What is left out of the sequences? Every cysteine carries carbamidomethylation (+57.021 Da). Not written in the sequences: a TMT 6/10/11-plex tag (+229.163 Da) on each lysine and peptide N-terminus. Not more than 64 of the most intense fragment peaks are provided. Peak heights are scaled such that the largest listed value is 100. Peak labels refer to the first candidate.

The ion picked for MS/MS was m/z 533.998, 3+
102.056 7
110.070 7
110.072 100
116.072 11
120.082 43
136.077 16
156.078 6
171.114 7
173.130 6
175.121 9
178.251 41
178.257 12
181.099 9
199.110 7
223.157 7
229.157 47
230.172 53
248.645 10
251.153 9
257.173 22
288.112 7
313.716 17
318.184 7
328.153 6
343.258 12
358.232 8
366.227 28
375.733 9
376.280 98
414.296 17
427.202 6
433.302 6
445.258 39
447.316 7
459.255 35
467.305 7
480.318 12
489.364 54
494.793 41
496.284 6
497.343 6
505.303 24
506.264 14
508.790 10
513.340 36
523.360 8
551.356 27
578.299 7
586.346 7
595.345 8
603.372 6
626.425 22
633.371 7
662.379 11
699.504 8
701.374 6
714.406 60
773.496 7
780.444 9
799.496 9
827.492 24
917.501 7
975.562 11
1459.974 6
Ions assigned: 376.280 = y(1), 513.340 = y(2), 257.173 = y(2)^2, 626.425 = y(3), 313.716 = y(3)^2, 773.496 = y(4), 343.258 = b(1), 586.346 = b(4), 714.406 = b(5), 827.492 = b(6), 799.496 = a(6), 102.056 = immonium E, 110.072 = immonium H, 120.082 = immonium F, 230.172 = whole tag
Best hit: IGEGQLFLHK
Assignment confidence: 0.99
Modified residues: only the fixed ones; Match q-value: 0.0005; Protein's organism: Desulfitobacterium hafniense; Observed mass: 1598.972 Da

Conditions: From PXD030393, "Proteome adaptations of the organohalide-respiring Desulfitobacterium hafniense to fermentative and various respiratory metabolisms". Source species: Desulfitobacterium hafniense DCB-2. The sample: strain: DCB-2; material: cells; extract: OFF-Gel peptide fraction; fraction: 09. Protease: trypsin. Instrument used: Orbitrap Fusion Lumos. Fragmentation used: HCD.